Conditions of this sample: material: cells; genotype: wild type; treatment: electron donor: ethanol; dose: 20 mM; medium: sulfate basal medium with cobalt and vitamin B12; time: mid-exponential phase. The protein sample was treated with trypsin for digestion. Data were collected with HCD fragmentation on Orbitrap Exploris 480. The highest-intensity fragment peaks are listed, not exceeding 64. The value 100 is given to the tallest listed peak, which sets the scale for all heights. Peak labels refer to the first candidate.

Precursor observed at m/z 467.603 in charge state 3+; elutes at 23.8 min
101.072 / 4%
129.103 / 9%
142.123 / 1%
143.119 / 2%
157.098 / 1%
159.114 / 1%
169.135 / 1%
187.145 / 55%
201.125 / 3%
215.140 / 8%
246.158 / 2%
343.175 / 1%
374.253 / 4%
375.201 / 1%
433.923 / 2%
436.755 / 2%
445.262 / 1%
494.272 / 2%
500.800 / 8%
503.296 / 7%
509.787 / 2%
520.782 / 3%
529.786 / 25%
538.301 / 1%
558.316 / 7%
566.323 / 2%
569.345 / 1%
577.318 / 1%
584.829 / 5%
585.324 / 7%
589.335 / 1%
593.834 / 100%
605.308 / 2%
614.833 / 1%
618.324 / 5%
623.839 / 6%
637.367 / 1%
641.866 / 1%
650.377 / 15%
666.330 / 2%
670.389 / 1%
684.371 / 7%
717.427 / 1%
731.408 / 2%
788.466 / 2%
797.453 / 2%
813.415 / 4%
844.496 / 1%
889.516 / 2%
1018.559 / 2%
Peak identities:
- 374.253: y3+
- 503.296: y4+
- 618.324: y5+
- 731.408: y6+
- 844.496: y7+
- 500.800: y8++
- 558.316: y9++
- 593.834: y10++
- 650.377: y11++
- 215.140: b2+
- 670.389: b6+
- 129.103: y1-H2O+
- 584.829: y10-H2O++
- 585.324: y10-NH3++
- 641.866: y11-NH3++
- 187.145: a2+
- 343.175: internal ADR
Rank 1: TLADRILDEARK
Confidence in the match: 0.99
Competing matches: none
Modified residues: none
Theoretical neutral mass: 1399.7783 Da
Source protein: Ribonuclease Y (rny, A0A4P6HP30)
Position in protein: 37-48
Probably mixed in: GVDIETAKEALTR, 3+, precursor 468.26. Ions: b2+ 157.098, y5+ 589.335, y6+ 717.427, y7+ 788.466, y8+ 889.516, y9+ 1018.559